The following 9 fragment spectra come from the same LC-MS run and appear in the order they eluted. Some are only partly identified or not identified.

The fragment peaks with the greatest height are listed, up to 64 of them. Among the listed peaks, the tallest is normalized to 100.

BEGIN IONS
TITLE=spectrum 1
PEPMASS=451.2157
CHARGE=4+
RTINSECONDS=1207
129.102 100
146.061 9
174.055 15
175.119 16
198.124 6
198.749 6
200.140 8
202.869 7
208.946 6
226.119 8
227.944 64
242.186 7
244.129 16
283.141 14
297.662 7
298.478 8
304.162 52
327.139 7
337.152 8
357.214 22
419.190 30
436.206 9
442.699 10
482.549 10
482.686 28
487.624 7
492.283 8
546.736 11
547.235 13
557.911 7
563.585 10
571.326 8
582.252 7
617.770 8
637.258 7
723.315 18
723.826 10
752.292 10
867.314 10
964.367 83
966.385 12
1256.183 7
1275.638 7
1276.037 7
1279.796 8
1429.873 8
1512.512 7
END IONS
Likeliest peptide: IKDPNAAKPDDW(+31.99)DER, good, 90%
Monoisotopic mass: 1800.8279 Da; Matched intensity: 51%; Backbone bonds with an ion: 13 of 14; Neutral mass: 1800.834 Da
Peak labels:
ion	m/z
y7	964.367
y2	304.162
y3	419.190
y7(2+)	482.686
b3	357.214
y12(2+)	723.315
y1	175.119
int(KD)	244.129
int(PNA)	283.141
y8(2+) M+1	547.235
y8(2+)	546.736
y14(3+)	563.585
y6	867.314
y5	752.292
y12(3+)	482.549
y10(2+)	617.770
int(AK)	200.140
b2	242.186
y4	637.258
y9(2+)	582.252

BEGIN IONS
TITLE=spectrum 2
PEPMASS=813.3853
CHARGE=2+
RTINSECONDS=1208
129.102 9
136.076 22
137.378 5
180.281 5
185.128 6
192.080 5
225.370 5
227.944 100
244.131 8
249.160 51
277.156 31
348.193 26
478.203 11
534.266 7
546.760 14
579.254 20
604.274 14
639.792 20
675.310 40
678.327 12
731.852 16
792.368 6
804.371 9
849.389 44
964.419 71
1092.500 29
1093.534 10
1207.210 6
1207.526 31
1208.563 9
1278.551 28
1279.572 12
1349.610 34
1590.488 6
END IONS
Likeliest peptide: YLAADKDGNVTC(+57.02)E(+14.02)R, fair, 75% / YLAADKDGNVTC(+57.02)ER(+14.02), speculative, 15%
Too few site-determining ions to place the modification firmly.
Neutral mass: 1624.756 Da
Peak labels, taking the likeliest candidate:
ion	m/z
y8	964.419
a2	249.160
y7	849.389
y12(2+)	675.310
y12	1349.610
b2	277.156
y10	1207.526
y9	1092.500
b3	348.193
imm(Y)	136.076
y4	579.254
y11(2+)	639.792
y13(2+)	731.852
y9(2+)	546.760
y10(2+)	604.274
y5	678.327
y3	478.203
p-H2O(2+)	804.371
int(DK)	244.131
b5	534.266
y6	792.368
int(LA)	185.128

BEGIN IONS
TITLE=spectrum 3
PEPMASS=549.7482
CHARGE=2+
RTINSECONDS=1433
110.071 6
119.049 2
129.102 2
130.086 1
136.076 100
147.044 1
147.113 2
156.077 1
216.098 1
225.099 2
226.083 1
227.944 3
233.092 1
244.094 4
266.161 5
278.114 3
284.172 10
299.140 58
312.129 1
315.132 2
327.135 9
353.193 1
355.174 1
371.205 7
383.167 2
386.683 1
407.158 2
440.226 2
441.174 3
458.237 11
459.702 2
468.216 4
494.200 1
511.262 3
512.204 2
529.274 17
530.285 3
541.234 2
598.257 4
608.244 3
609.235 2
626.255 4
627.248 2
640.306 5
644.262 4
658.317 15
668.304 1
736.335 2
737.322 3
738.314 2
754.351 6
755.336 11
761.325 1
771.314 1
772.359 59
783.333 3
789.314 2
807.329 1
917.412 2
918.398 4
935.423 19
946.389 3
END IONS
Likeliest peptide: YYNEASSHK, firm, 99%
Monoisotopic mass: 1097.4778 Da; Matched intensity: 88%; Backbone bonds with an ion: 8 of 8; Neutral mass: 1097.482 Da; Cleavage: one end was not made by the enzyme
Peak labels:
ion	m/z
imm(Y)	136.076
y7	772.359
a2	299.140
y8	935.423
y5	529.274
y6	658.317
y7-NH3	755.336
y4	458.237
y2	284.172
b2	327.135
y3	371.205
y7-H2O	754.351
imm(H)	110.071
y2-H2O	266.161
y6-H2O	640.306
y8-NH3	918.398
y8(2+)	468.216
int(NE)	244.094
int(YN)	278.114
b3	441.174
y5-H2O	511.262
y1	147.113
int(NEA)	315.132
y8-H2O	917.412
int(SH)	225.099
int(ASSH)	383.167
y1-H2O	129.102
y8-NH3(2+)	459.702
int(YNE)	407.158
y4-H2O	440.226
p-NH3(2+)	541.234
int(NE-CO)	216.098
int(SSH)	312.129
int(NE-H2O)	226.083
y7(2+)	386.683
y1-NH3	130.086
y3-H2O	353.193

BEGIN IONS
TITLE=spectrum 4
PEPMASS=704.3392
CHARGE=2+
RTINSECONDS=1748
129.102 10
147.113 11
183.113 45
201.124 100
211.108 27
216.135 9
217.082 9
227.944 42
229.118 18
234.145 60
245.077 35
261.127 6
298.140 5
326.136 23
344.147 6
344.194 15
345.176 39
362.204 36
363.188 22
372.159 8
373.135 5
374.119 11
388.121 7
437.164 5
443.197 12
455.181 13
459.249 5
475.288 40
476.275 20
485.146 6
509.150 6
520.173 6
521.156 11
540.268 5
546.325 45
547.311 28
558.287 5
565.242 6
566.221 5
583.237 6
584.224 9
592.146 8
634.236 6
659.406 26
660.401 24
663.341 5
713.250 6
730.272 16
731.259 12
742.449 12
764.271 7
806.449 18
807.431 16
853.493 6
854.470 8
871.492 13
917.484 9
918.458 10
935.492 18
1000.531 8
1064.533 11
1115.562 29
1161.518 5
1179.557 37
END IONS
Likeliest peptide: EVDEQM(+15.99)LAIQ(+0.98)SK, tentative, 45% / EVDEQ(+0.98)M(+15.99)LAIQSK, speculative, 20%
Too few site-determining ions to place the modification firmly.
Neutral mass: 1406.664 Da
Peak labels, taking the likeliest candidate:
ion	m/z
a2	201.124
y2	234.145
y3-H2O	345.176
y10	1179.557
int(DE)	245.077
y10-CH4SO	1115.562
y5	547.311
b2-H2O	211.108
y6	660.401
b3-H2O	326.136
y3	363.188
y4	476.275
b2	229.118
y8	935.492
b6-H2O	730.272
y7	807.431
y8-CH4SO	871.492
b4-H2O	455.181
b6-NH3	731.259
y9	1064.533
y1	147.113
y8-NH3	918.458
y1-H2O	129.102
y8-H2O	917.484
y2-H2O	216.135
int(Q(+0.98)S)	217.082
b5-NH3	584.224
y9-CH4SO	1000.531
int(DEQM(+15.99))	520.173
int(M(+15.99)L)	261.127
b3	344.147
b5-H2O	583.237
int(DEQ)	373.135
y4-NH3	459.249

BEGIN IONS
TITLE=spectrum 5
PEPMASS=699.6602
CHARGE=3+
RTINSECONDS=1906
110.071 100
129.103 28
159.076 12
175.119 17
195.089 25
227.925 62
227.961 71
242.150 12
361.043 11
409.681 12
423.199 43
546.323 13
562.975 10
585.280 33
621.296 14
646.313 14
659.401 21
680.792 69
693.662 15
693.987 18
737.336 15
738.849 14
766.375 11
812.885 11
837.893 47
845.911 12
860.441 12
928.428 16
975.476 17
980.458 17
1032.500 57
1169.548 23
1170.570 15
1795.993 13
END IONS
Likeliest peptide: HGIDPTGSYHGDSDLQLER, firm, 99%
Monoisotopic mass: 2095.9559 Da; Matched intensity: 56%; Backbone bonds with an ion: 9 of 18; Neutral mass: 2095.959 Da; Cleavage: one end was not made by the enzyme
Peak labels:
ion	m/z
imm(H)	110.071
y9	1032.500
y15(2+)	837.893
b4	423.199
y10(2+)	585.280
b2	195.089
y10	1169.548
p-NH3(3+)	693.987
y8	975.476
y18(2+)	980.458
y1	175.119
b9	928.428
p-H2O(3+)	693.662
y13(2+)	738.849
b6	621.296
y7	860.441
int(TG)	159.076
int(LQ)	242.150

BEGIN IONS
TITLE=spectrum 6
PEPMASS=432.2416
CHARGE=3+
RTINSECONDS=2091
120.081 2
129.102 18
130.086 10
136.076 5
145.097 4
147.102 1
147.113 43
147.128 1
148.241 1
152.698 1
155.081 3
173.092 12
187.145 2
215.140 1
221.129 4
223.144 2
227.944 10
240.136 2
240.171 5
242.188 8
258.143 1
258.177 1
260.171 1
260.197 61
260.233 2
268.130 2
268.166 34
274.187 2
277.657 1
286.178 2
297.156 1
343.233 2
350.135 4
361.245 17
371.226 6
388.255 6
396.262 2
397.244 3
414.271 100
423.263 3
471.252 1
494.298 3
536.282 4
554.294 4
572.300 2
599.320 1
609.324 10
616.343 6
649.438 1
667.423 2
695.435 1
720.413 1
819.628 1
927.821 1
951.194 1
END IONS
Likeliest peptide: EKVAGSIDAYLK with an M+1 precursor, firm, 99%
Monoisotopic mass: 1292.6976 Da; Matched intensity: 41%; Backbone bonds with an ion: 7 of 11; Neutral mass: 1293.703 Da (M+1 peak)
Peak labels:
ion	m/z
y2	260.197
y1	147.113
y1-H2O	129.102
y5	609.324
y1-NH3	130.086
y2-H2O	242.188
imm(Y)	136.076
int(DAY)	350.135
b6-H2O	554.294
y3	423.263
y4	494.298
b6	572.300
b2-H2O	240.136
b2	258.143

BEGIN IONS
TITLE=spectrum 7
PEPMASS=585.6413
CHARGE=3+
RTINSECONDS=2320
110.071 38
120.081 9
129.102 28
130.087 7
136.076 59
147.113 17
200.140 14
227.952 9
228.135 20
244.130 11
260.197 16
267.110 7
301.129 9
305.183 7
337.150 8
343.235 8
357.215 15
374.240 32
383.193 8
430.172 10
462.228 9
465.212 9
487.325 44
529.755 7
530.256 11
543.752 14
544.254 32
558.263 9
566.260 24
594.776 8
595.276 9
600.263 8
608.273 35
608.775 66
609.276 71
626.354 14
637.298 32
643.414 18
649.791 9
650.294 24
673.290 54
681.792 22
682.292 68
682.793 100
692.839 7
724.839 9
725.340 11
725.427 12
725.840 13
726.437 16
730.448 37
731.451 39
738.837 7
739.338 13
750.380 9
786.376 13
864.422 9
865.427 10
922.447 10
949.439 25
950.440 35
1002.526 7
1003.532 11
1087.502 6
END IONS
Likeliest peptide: KLTPGEVYNLATC(+57.02)SAK with an M+3 precursor, firm, 99%
Monoisotopic mass: 1750.8924 Da; Matched intensity: 22%; Backbone bonds with an ion: 10 of 15; Neutral mass: 1753.902 Da (M+3 peak)
Peak labels:
ion	m/z
imm(Y)	136.076
y6	637.298
y1-H2O	129.102
y5	566.260
y1	147.113
b7 M+1	726.437
y2-H2O	200.140
b6	626.354
b7	725.427
b9 M+1	1003.532
y8 M+1	865.427
y4	465.212
y7	750.380
y8	864.422
b3	343.235
y1-NH3	130.087
y3	305.183
b9	1002.526

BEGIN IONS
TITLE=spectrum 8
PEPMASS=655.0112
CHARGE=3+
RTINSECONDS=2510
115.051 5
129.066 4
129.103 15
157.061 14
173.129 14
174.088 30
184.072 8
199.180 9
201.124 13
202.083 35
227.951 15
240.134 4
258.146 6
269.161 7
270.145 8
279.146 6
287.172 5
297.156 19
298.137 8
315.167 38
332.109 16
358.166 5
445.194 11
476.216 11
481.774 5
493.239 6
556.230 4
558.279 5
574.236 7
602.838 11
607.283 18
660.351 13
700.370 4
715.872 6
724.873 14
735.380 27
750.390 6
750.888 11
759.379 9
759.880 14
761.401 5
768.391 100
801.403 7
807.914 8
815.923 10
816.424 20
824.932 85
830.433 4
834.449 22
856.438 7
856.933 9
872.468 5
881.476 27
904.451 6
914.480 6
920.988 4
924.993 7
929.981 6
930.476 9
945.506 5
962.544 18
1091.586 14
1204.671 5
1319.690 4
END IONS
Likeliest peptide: NSLLSEDLEKVKNW(+31.99)QK, good, 85%
Monoisotopic mass: 1962.0058 Da; Matched intensity: 78%; Backbone bonds with an ion: 13 of 15; Neutral mass: 1962.012 Da
Peak labels:
ion	m/z
y12(2+)	768.391
y13(2+)	824.932
b3	315.167
b2	202.083
a2	174.088
y5	735.380
y14(2+)	881.476
y6	834.449
y13-NH3(2+)	816.424
b3-H2O	297.156
y4	607.283
y7	962.544
int(SED)	332.109
y1-H2O	129.103
y12-NH3(2+)	759.880
y8	1091.586
y11(2+)	724.873
int(SL-CO)	173.129
y10(2+)	660.351
int(SL)	201.124
int(LSED)	445.194
y9(2+)	602.838
y3-NH3	476.216
y13-H2O(2+)	815.923
y12-H2O(2+)	759.379
b2-H2O	184.072
b3-NH3	298.137
y15(2+)	924.993
y3	493.239
y11-H2O(2+)	715.872
y2-NH3	258.146
a3	287.172
y14-H2O(2+)	872.468
y7(2+)	481.774
y9	1204.671
y10	1319.690

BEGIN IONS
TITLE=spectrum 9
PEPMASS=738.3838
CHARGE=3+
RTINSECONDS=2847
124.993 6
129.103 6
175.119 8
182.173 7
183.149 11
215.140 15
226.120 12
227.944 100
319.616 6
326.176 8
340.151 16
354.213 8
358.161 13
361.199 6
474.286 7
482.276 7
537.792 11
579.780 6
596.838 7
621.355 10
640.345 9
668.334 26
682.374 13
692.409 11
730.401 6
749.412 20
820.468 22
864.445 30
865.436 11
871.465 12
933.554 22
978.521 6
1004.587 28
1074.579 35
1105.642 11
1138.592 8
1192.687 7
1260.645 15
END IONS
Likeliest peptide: ELDLPQKQGEPLDQFLWR with an M+1 precursor, good, 90%
Monoisotopic mass: 2211.1324 Da; Matched intensity: 41%; Backbone bonds with an ion: 10 of 17; Neutral mass: 2212.130 Da (M+1 peak)
Peak labels:
ion	m/z
y8	1074.579
y6	864.445
y5	749.412
b3-H2O	340.151
y10	1260.645
a2	215.140
b3	358.161
y14(2+)	871.465
y8(2+)	537.792
y4	621.355
int(DLP)	326.176
y1	175.119
b10	1138.592
int(PQK)	354.213
y3	474.286
int(PQKQ)	482.276
y2	361.199

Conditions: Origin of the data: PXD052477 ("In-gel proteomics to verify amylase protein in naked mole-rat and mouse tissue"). Species in the dataset: Mus musculus and Heterocephalus glaber. Sample conditions: extract: in-gel tryptic digest. Proteins were digested with trypsin. Spectra were recorded on Orbitrap Exploris 480 using HCD fragmentation.